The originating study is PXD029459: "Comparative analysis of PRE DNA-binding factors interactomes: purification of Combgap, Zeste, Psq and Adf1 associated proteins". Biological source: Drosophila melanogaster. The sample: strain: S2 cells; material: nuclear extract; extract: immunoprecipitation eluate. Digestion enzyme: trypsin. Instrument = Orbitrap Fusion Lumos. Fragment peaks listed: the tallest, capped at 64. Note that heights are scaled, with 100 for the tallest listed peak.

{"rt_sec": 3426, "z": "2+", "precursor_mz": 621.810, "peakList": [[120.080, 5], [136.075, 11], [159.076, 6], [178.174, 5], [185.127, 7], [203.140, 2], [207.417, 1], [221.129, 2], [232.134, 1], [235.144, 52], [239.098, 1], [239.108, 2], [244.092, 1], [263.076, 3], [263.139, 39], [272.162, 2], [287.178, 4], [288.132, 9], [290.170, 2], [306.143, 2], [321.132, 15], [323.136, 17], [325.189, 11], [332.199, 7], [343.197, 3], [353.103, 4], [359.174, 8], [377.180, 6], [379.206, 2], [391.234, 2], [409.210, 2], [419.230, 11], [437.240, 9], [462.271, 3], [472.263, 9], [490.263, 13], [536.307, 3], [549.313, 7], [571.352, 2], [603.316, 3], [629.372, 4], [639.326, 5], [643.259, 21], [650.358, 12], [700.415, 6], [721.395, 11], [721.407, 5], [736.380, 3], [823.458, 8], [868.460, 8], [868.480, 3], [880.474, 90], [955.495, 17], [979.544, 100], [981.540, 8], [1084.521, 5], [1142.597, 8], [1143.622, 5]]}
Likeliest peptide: SAESFATGLFGR (prob. 90%)
Modified residues: none | Explained intensity: 11% | Bond coverage: 7 of 11 | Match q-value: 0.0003 | Species: Drosophila melanogaster | Neutral mass: 1241.605 Da | Residues whose order the peaks leave open: S1-A2, G8-L9, F10-R12
Annotation: y9 (955.495) | y6 (650.358) | y7 (721.395) | y8 (868.460) | y5 (549.313) | b2 (159.076) | imm(F) (120.080) | y3 (379.206)
Probably co-isolated: VYVGSISFELK, charge 2, m/z 621.34; its peaks: b2 (263.139) | y4 (536.307) | y8 (880.474) | y9 (979.544) | y10 (1142.597)